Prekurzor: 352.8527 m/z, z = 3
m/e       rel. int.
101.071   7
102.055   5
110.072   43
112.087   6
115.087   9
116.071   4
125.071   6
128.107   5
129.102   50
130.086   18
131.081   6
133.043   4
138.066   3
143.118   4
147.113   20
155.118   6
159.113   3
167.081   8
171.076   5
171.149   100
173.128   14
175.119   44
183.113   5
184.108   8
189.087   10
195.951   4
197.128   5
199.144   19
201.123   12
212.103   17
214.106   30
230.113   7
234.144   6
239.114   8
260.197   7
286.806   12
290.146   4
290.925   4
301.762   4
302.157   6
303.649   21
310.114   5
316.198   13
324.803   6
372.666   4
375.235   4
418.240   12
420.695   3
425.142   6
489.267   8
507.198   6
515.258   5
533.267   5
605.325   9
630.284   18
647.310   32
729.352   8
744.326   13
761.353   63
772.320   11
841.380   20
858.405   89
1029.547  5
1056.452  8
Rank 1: VVPNNDKDR (confidence 0.99)
PTMs: none
Elemental formula: C43H73N15O16
Monoisotopic mass: 1055.5360 Da
Mass error: +0.3 ppm
Share of listed intensity explained: 52%
Backbone bonds with an ion: 7 of 8
Source protein: Filamin-C (FLNC, Q14315)
Precursor neutral mass: 1055.536 Da
Matched peaks: 112.087 [R-NH3 immonium]; 171.149 [a2]; 175.119 [y1]; 184.108 [int. PN-CO]; 197.128 [int. VP]; 199.144 [b2]; 212.103 [int. PN]; 286.806 [y7³⁺]; 290.146 [y2]; 372.666 [y6-NH3²⁺]; 418.240 [y3]; 515.258 [y4-H2O]; 533.267 [y4]; 630.284 [y5-NH3]; 647.310 [y5]; 744.326 [y6-NH3]; 761.353 [y6]; 841.380 [y7-NH3]; 858.405 [y7]

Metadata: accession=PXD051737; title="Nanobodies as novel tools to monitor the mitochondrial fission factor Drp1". organism=Homo sapiens. Experimental condition: strain: U2OS; material: cell lysate pull-down (bound fraction); extract: nanotrap immunoprecipitation. The digest was prepared with trypsin. Acquisition instrument: Q Exactive HF. Fragment peaks have been charge-reduced to 1+ wherever their charge could be determined.